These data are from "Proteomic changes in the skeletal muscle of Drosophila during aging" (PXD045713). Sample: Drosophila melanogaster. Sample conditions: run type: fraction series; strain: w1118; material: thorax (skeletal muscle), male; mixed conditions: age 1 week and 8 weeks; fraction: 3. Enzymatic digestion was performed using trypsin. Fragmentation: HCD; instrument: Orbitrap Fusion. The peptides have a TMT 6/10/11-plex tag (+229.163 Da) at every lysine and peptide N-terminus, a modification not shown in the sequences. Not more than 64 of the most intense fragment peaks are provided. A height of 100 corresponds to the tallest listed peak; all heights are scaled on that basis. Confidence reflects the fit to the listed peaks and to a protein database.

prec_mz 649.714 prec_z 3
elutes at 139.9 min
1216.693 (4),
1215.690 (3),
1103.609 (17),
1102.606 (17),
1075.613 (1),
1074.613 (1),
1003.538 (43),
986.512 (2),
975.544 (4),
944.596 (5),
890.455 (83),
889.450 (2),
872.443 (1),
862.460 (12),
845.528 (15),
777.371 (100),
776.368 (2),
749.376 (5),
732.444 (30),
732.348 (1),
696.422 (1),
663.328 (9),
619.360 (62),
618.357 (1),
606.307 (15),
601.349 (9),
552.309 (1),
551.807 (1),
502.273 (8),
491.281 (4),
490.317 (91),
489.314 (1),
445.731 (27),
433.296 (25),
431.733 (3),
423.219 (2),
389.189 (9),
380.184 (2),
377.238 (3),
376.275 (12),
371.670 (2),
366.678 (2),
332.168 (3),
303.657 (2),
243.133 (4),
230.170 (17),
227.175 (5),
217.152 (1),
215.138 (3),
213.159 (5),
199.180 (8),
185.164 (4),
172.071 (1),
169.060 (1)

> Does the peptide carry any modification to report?
No modification to report.

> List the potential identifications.
1. FNDGNLLVLLEGGK (high, 99%)

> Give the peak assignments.
  777.371 b5
  490.317 y3
  890.455 b6
  619.360 y4
  1003.538 b7
  732.444 y5
  433.296 y2
  230.170 whole tag
  1103.609 b8 13C
  1102.606 b8
  845.528 y6
  606.307 b3
  376.275 y1
  862.460 a6
  601.349 y4-H2O
  663.328 b4
  199.180 int LL-CO
  749.376 a5
  944.596 y7
  227.175 int LL
  213.159 int LV
  185.164 int LV-CO
  975.544 a7
  1216.693 b9 13C
  243.133 int LE
  491.281 b2
  215.138 int LE-CO
  1215.690 b9
  377.238 b1
  986.512 b7-NH3
  1075.613 a8 13C
  217.152 y2(2+)
  172.071 int GN
  872.443 b6-H2O
  1074.613 a8

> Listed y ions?
y1, y2, y3, y4, y5, y6 and y7.